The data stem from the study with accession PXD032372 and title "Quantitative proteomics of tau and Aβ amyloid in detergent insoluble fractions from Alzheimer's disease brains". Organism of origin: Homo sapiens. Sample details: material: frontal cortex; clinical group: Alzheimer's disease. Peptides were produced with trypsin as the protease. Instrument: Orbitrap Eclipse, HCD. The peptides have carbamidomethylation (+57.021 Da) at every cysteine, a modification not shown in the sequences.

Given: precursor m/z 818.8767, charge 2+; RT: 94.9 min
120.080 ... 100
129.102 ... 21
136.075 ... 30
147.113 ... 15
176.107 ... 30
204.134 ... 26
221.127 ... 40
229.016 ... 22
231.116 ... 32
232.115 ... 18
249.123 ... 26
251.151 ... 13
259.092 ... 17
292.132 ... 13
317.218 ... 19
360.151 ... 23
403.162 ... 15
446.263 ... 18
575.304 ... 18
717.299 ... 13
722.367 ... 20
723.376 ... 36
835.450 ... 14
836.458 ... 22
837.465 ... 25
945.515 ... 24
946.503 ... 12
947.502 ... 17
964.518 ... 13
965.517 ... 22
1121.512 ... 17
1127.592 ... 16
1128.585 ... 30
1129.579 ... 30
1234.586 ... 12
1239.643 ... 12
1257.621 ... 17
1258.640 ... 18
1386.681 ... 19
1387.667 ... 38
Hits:
1. DWTLEDSSQELWK 0.90
Modifications: none
Elemental formula: C73H105N17O26
Error: -1.7 ppm
Intensity explained: 9%
Backbone bonds with an ion: 3 of 12
Protein's organism: Homo sapiens
Observed mass: 1635.739 Da
Peak identities:
- 147.11: y1 +K
- 1121.51: y9
- 1234.59: y10 +L
- 403.16: b3 +DWT
- 129.10: y1-H2O